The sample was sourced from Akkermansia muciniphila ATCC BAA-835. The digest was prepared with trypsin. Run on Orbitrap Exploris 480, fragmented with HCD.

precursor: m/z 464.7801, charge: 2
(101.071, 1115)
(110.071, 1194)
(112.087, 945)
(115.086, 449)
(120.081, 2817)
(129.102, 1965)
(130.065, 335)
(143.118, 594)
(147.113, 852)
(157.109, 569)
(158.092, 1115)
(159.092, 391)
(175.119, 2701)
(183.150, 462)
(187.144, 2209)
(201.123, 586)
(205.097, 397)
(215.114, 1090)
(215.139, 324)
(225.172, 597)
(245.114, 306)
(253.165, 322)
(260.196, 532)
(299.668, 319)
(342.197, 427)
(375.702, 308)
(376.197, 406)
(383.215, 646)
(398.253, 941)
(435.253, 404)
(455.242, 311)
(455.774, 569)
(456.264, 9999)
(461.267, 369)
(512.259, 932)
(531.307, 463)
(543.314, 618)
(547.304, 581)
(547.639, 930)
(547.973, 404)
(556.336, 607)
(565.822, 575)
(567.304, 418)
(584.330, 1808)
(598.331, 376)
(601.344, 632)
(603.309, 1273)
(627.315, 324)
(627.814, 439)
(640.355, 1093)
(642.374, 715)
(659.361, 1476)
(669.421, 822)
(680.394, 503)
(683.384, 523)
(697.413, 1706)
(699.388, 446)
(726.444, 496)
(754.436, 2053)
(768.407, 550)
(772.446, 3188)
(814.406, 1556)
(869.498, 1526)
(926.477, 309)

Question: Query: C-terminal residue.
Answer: R = arginine.

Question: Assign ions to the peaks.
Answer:
  101.071 Imm-Q
  112.087 Imm-R-NH3
  157.109 y1-H2O
  158.092 y1-NH3
  159.092 Imm-W
  175.119 y1
  215.114 y2-NH3
  253.165 b2-NH3
  398.253 b3
  455.774 precursor-H2O++
  456.264 precursor-NH3++
  531.307 y4
  556.336 a4
  567.304 b4-NH3
  584.330 b4
  659.361 y5
  669.421 a5
  680.394 b5-NH3
  697.413 b5
  726.444 a6
  754.436 b6
  772.446 y6

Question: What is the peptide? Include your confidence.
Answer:
* RLQWLGR, 0.99

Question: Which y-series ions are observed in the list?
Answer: y1, y4, y5 and y6.